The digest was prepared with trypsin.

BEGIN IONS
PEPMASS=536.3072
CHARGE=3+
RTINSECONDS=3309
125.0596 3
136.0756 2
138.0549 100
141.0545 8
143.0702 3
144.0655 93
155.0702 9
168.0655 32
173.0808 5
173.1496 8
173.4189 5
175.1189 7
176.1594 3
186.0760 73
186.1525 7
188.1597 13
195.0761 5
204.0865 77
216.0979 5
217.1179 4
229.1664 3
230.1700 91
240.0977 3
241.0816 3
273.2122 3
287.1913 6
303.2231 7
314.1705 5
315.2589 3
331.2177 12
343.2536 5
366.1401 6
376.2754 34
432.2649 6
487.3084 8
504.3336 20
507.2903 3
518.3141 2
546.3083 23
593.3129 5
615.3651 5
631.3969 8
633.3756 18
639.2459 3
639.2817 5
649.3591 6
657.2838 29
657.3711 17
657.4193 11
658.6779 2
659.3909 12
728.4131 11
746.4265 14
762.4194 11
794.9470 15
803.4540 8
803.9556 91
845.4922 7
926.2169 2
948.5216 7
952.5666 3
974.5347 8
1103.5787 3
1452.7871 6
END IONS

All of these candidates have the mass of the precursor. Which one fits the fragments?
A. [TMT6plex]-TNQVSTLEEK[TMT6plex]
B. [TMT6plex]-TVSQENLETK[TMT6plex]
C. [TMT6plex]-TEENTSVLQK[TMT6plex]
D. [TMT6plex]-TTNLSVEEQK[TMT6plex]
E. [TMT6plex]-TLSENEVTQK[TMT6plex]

The answer is D, [TMT6plex]-TTNLSVEEQK[TMT6plex]. Count of matched b and y ions: 2 for A, 2 for B, 4 for C, 13 for D and 4 for E.

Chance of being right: 99%
Matched peaks: {"y1": 376.2754, "y2": 504.3336, "y3": 633.3756, "y4": 762.4194, "y6": 948.5216, "b1": 331.2177, "b2": 432.2649, "b3": 546.3083, "b4": 659.3909, "b5": 746.4265, "b6": 845.4922, "b7": 974.5347, "b8": 1103.5787, "y2-NH3": 487.3084, "y3-H2O": 615.3651, "b5-H2O": 728.4131, "a1": 303.2231, "a3": 518.3141, "a4": 631.3969, "p²⁺": 803.9556, "intact tag": 230.1700}